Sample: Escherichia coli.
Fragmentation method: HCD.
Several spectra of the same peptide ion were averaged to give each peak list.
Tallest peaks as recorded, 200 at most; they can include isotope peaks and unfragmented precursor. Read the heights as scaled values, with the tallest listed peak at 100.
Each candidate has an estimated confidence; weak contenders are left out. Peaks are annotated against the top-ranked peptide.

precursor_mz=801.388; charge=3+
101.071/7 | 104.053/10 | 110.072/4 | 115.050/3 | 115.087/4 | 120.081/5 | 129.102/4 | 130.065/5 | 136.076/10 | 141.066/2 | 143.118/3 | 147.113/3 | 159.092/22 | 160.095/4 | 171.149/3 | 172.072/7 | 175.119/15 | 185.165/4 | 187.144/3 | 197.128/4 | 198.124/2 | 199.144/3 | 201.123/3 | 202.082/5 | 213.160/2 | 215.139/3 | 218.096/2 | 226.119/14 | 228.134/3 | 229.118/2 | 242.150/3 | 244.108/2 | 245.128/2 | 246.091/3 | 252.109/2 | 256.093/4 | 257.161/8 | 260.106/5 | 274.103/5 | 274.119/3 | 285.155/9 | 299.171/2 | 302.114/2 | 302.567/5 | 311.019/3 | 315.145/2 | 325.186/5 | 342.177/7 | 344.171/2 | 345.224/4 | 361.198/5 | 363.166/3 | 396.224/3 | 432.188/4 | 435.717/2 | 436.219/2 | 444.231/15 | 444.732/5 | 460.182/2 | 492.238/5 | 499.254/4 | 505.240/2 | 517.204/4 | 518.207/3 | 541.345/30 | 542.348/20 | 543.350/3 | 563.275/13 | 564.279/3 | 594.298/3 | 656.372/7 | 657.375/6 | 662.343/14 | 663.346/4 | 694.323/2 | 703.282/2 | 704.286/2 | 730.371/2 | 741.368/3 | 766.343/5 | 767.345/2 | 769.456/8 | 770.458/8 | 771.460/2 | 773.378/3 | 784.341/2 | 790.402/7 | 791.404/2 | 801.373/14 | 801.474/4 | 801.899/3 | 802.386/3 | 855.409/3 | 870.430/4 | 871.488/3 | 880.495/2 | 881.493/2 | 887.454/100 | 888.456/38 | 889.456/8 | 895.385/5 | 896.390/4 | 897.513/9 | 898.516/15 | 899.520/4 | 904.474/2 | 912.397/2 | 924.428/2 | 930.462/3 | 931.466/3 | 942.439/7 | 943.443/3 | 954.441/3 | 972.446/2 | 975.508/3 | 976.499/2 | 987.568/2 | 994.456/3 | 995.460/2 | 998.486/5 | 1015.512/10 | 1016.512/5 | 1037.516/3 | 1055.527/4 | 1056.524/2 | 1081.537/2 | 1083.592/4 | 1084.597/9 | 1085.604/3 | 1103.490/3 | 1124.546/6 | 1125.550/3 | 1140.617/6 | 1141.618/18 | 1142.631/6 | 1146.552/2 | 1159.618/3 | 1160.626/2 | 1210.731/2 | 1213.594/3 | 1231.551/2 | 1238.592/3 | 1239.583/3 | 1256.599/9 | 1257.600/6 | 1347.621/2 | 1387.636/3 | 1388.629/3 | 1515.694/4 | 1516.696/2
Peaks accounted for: {"175.119": "y1", "361.198": "y2", "492.238": "y3", "563.275": "y4", "662.343": "y5", "790.402": "y6", "887.454": "y7", "444.231": "y7^2", "1015.512": "y8", "1146.552": "y9", "1347.621": "y11", "115.050": "b1", "172.072": "b2", "285.155": "b3", "342.177": "b4", "505.240": "b5", "741.368": "b7", "855.409": "b8", "942.439": "b9", "1055.527": "b10", "1256.599": "b12", "1387.636": "b13", "694.323": "b13^2", "1515.694": "b14", "344.171": "y2-NH3", "773.378": "y6-NH3", "870.430": "y7-NH3", "435.717": "y7-NH3^2", "998.486": "y8-NH3", "924.428": "b9-H2O", "1037.516": "b10-H2O", "1124.546": "b11-H2O", "1238.592": "b12-H2O", "1239.583": "b12-NH3", "257.161": "a3", "198.124": "int QP-CO", "201.123": "int SL", "202.082": "int NS", "218.096": "int NM-CO", "226.119": "int QP", "228.134": "int QV", "246.091": "int NM", "252.109": "int HN", "260.106": "int MQ", "299.171": "int QVA", "325.186": "int PQV", "396.224": "int PQVA", "101.071": "immonium Q", "104.053": "immonium M", "110.072": "immonium H", "136.076": "immonium Y", "159.092": "immonium W", "160.095": "immonium W+i", "436.219": "y7-NH3^2+i", "444.732": "y7^2+i", "564.279": "y4+i", "663.346": "y5+i", "791.404": "y6+i", "888.456": "y7+i", "889.456": "y7+2i", "943.443": "b9+i", "1016.512": "y8+i", "1056.524": "b10+i", "1125.550": "b11-H2O+i", "1257.600": "b12+i", "1388.629": "b13+i", "1516.696": "b14+i"}
Top hit: [+43.0058]-AGLGYVHNSLSNMQPQVAMWR
Est. probability: 99%
Formula: C104H160N32O30S2; Theoretical neutral mass: 2401.1420 Da; Matched intensity: 57%; Taxon: Escherichia coli; Residues the ladder does not order: V6-H7, S11-N12